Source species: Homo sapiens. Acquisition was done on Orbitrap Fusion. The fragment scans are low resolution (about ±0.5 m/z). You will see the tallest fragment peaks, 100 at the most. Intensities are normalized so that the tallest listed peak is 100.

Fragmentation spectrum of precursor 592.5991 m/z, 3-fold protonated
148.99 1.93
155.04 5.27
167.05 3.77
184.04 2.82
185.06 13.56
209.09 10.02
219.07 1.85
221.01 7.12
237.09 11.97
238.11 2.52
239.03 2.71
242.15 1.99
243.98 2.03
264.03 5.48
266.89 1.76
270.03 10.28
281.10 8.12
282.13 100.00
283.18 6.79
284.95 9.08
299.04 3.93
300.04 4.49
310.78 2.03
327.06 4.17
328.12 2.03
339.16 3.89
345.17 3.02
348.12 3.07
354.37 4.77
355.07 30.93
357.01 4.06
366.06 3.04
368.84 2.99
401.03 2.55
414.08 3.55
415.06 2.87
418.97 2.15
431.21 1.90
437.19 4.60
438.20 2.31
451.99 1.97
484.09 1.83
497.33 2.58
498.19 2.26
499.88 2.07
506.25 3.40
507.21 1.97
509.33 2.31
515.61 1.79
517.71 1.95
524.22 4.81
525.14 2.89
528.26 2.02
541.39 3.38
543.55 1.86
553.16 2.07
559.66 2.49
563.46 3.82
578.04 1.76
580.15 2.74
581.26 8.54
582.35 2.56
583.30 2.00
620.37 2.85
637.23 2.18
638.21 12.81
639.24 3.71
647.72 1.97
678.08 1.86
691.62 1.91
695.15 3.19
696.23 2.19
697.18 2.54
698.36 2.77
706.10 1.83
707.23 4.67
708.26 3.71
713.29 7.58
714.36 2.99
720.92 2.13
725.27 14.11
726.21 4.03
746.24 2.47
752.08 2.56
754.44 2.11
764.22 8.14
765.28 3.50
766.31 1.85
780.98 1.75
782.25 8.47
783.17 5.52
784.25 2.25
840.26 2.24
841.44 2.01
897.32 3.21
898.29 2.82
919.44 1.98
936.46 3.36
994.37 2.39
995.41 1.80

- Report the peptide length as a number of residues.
  Residue count: 19.

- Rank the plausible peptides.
  HVEASGGSGPGDSGPSDPR[Label:13C(6)15N(4)] (99%)

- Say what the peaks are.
  m/z 282.13: y2
m/z 725.27: y7 or b8
m/z 185.06: y1
m/z 638.21: b7 or y6
m/z 237.09: b2
m/z 209.09: a2
m/z 581.26: y5 or b6
m/z 782.25: b9
m/z 764.22: b9-H2O
m/z 783.17: b9+i
m/z 524.22: b5
m/z 437.19: b4
m/z 167.05: y1-H2O
m/z 765.28: b9-H2O+i
m/z 936.46: b11
m/z 897.32: y9
m/z 348.12: b3-H2O
m/z 366.06: b3
m/z 994.37: y10
m/z 840.26: y8
m/z 995.41: y10+i